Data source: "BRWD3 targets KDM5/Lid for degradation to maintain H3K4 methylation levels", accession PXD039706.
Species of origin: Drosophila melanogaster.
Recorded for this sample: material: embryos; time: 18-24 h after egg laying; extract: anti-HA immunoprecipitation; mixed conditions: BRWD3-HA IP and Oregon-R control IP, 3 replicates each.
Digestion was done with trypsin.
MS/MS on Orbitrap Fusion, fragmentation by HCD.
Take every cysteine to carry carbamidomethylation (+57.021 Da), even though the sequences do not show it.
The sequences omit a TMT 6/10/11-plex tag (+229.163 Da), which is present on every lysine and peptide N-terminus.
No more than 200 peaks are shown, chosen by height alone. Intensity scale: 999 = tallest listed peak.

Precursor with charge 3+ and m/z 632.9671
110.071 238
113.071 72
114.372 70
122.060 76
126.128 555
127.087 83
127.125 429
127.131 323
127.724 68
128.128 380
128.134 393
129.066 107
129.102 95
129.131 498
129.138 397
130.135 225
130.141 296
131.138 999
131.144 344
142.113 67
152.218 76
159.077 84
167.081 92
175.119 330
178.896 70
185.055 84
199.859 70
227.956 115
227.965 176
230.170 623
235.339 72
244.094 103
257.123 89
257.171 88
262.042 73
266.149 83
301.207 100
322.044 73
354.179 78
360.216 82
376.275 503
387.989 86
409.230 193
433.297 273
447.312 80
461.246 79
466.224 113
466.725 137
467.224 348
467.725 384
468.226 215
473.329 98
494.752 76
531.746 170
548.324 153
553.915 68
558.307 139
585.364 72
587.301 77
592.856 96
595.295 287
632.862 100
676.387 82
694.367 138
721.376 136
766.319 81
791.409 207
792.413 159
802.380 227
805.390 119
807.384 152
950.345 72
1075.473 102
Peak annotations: 175.119: y1 +R, 409.230: y3 +PH, 595.295: y5 +GE, 694.367: y6 +V, 301.207: b1 +A, 558.307: b3 +EQ, 802.380: b5 +ED, 1075.473: b8 +SAD, 805.390: y7-NH3, 110.071: immonium H, 230.170: intact tag, 126.128: tag reporter, 127.125: tag reporter, 127.131: tag reporter, 128.128: tag reporter, 128.134: tag reporter, 129.131: tag reporter, 129.138: tag reporter, 130.135: tag reporter, 130.141: tag reporter, 131.138: tag reporter, 131.144: tag reporter
Peptide candidates: {"AEQEDSADQVGEPHR": "secure"}
Molecular formula: C74[13C]4H122N23[15N]O31; Precursor mass error: -0.9 ppm; Explained intensity: 54%; Cleavages seen: 8 of 14; Protein: Prolyl 3-hydroxylase sudestada1 (sud1, Q9I7H9); Organism: Drosophila melanogaster; Measured neutral mass: 1895.879 Da; Stretches of unproven order: E2-Q3, E4-D5, S6-D8, G11-E12, P13-H14